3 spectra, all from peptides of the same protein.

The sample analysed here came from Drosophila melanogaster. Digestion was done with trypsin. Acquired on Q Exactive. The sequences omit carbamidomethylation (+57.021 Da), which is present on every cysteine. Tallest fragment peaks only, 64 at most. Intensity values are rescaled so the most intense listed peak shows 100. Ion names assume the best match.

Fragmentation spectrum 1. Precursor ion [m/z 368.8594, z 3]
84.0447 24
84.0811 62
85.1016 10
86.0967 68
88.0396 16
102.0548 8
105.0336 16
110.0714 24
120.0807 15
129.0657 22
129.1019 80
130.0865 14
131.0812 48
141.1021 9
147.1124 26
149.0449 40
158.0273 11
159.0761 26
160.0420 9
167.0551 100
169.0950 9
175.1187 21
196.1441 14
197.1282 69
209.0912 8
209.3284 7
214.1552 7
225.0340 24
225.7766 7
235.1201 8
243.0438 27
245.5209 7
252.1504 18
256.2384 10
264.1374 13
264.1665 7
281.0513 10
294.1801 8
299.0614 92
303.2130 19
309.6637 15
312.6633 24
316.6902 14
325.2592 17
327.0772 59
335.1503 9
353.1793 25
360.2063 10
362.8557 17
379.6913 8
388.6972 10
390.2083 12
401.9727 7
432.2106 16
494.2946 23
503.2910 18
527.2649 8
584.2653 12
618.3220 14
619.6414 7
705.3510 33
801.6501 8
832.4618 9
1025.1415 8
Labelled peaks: {"175.1187": "y1 +R", "303.2130": "y2 +K", "503.2910": "y4 +AE", "252.1504": "y4²⁺", "618.3220": "y5 +D", "309.6637": "y5²⁺", "705.3510": "y6 +S", "353.1793": "y6²⁺", "388.6972": "y7²⁺ +A", "432.2106": "y8²⁺ +S", "379.6913": "y7-H2O²⁺", "584.2653": "b6-H2O", "214.1552": "a2", "362.8557": "parent-H2O³⁺", "84.0447": "imm. E-H2O", "84.0811": "imm. K-NH3", "86.0967": "imm. L/I", "88.0396": "imm. D", "102.0548": "imm. E"}
Best candidate: QISASDAEKR
Certainty: confident

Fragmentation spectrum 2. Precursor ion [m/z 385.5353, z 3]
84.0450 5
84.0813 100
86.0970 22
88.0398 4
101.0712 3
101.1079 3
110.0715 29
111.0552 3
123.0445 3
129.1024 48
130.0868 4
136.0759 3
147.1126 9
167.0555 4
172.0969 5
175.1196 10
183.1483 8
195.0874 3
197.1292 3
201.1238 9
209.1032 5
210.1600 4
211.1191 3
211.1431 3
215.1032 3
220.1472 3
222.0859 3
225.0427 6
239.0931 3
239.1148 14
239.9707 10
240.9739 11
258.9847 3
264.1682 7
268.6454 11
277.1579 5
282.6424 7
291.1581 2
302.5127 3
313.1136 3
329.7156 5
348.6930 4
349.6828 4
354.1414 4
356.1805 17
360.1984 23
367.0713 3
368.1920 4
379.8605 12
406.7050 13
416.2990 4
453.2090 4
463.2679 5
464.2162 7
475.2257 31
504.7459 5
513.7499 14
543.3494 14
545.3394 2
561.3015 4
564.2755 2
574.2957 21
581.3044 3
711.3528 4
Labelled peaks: {"175.1196": "y1 +R", "360.1984": "y3 +GQ", "475.2257": "y4 +D", "574.2957": "y5 +V", "711.3528": "y6 +H", "356.1805": "y6²⁺", "406.7050": "y7²⁺ +T", "464.2162": "y8²⁺ +D", "513.7499": "y9²⁺ +V", "581.3044": "b5", "291.1581": "b5²⁺", "504.7459": "y9-H2O²⁺", "210.1600": "b2-H2O", "211.1431": "b2-NH3", "564.2755": "b5-NH3", "282.6424": "b5-NH3²⁺", "101.1079": "a1", "379.8605": "parent-NH3³⁺", "354.1414": "int(DTH)", "453.2090": "int(VDTH)", "84.0450": "imm. Q-NH3", "84.0813": "imm. K-NH3", "88.0398": "imm. D", "101.0712": "imm. Q", "110.0715": "imm. H"}
Best candidate: KVDTHVDGQR
Certainty: confident

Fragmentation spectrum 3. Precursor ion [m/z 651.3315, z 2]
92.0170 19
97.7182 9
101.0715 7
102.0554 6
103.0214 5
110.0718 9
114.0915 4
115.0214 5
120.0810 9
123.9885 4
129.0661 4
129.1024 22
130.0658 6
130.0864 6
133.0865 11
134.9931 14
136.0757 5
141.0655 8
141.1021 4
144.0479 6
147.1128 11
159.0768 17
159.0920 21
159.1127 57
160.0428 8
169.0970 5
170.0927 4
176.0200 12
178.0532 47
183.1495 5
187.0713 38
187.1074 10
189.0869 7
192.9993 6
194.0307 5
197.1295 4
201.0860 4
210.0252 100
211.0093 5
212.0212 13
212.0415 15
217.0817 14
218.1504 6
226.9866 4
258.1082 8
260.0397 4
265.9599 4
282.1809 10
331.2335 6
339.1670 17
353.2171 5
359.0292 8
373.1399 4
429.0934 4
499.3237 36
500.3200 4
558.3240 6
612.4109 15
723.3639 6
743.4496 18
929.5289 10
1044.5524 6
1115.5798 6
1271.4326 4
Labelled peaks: {"147.1128": "y1 +K", "218.1504": "y2 +A", "331.2335": "y3 +L", "499.3237": "y5 +PA", "612.4109": "y6 +L", "743.4496": "y7 +M", "929.5289": "y8 +W", "1044.5524": "y9 +D", "1115.5798": "y10 +A", "187.0713": "b2 +GE", "258.1082": "b3 +A", "373.1399": "b4 +D", "129.1024": "y1-H2O", "130.0864": "y1-NH3", "159.0768": "a2", "282.1809": "int(LPA)", "353.2171": "int(PALA)", "102.0554": "imm. E", "159.0920": "imm. W"}
Best candidate: GEADWMLPALAK
Certainty: confident

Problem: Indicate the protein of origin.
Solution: CWF19-like protein 2 homolog (CG9213, Q9VXT5).

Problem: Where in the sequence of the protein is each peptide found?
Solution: GEADWMLPALAK (48-59), KVDTHVDGQR (380-389), QISASDAEKR (445-454).

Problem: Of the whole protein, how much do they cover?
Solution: Coverage = 32/687 residues = 5%.